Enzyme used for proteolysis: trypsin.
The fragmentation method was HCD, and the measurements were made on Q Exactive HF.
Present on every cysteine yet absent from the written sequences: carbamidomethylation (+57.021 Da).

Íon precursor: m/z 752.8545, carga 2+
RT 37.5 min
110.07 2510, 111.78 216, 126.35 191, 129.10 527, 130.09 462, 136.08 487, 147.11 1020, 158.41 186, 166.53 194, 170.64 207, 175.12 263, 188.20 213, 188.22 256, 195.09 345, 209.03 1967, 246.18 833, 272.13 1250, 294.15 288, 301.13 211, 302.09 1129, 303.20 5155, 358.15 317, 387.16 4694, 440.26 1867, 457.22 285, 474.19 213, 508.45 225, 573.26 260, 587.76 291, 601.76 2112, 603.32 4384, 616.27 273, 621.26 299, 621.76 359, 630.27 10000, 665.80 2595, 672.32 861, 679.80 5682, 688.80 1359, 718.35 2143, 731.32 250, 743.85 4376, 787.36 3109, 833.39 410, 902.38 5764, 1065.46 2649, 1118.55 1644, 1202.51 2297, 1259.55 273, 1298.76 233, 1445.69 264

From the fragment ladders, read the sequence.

The precursor m/z of 752.8545 at charge 2+ translates to a neutral mass of 1503.694 Da.

Beginning at water plus a proton (19.018), read the y ions from the C-terminus:
y1 147.11: +128.09 = K
y2 246.18: +99.07 = V
y3 303.20: +57.02 = G
y4 440.26: +137.06 = H
y5 603.32: +163.06 = Y
y6 718.35: +115.03 = D
y7 833.39: +115.04 = D
y? 1118.55: +285.16 = possibly E + R, or V + W
Subtract the last y ion from the whole peptide (MH+): 386.15 = a stretch of undetermined residues

Take a proton (1.007) as the start and read the b series from the N-terminus:
b2 272.13: +271.12 = possibly D + R
b3 387.16: +115.03 = D
b4 474.19: +87.03 = S
b5 573.26: +99.07 = V
b6 672.32: +99.06 = V
b7 787.36: +115.04 = D
b8 902.38: +115.02 = D
b10 1202.51: +300.13 = possibly H + Y, or N + W
Between the last b ion and the whole peptide (MH+ - H2O): 284.18 = possibly K + R

Putting the steps together: {271.12}DSVVDDYHGVK. This is not a full sequence.

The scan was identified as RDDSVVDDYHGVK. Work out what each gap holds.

Gap 271.12 -> RD (271.128)
Peptide mass: 1503.695 Da (calculated).

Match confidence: high
Peak identities:
* 110.07 = H immonium
* 129.10 = y1-H2O
* 130.09 = y1-NH3
* 136.08 = Y immonium
* 147.11 = y1
* 195.09 = int HG
* 246.18 = y2
* 272.13 = b2
* 294.15 = int HGV
* 301.13 = int YH
* 303.20 = y3
* 358.15 = int YHG
* 387.16 = b3
* 440.26 = y4
* 457.22 = int YHGV
* 474.19 = b4
* 573.26 = b5
* 601.76 = b10^2
* 603.32 = y5
* 621.26 = b11-H2O^2
* 621.76 = b11-NH3^2
* 630.27 = b11^2
* 665.80 = y12-H2O^2
* 672.32 = b6
* 679.80 = b12^2
* 718.35 = y6
* 743.85 = p-H2O^2
* 787.36 = b7
* 833.39 = y7
* 902.38 = b8
* 1118.55 = y10
* 1202.51 = b10